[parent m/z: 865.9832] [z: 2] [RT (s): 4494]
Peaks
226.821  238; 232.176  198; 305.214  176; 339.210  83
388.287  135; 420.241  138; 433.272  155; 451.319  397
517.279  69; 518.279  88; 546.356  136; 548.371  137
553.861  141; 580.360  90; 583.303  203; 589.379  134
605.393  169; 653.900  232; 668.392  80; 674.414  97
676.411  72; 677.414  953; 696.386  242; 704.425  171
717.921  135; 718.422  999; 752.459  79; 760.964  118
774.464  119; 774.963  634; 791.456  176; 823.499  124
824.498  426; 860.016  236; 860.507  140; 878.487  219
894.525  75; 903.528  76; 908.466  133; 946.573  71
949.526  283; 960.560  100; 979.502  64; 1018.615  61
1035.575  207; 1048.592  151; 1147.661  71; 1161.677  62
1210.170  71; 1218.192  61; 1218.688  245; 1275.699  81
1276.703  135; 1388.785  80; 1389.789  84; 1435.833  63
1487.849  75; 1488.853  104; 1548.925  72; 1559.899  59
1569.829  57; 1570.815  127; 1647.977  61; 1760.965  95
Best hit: [TMTpro]-DYLPDAFGPK[TMTpro]
How sure: 99%
PTMs: a TMTpro tag on the N-terminus and a TMTpro tag on K10
Molecular formula: C69[13C]14H125N13[15N]4O22
Calculated monoisotopic mass: 1729.9536 Da
Explained intensity: 20%
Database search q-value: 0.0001
Identified fragments:
451.319	y_1
696.386	b_3
1035.575	y_7
583.303	b_2
305.214	whole tag
605.393	y_3
420.241	b_1
548.371	y_2
908.466	b_5
823.499	y_5
668.392	a_3
752.459	y_4
979.502	b_6

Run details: The proteins underwent trypsin digestion. MS instrument: Orbitrap Fusion Lumos.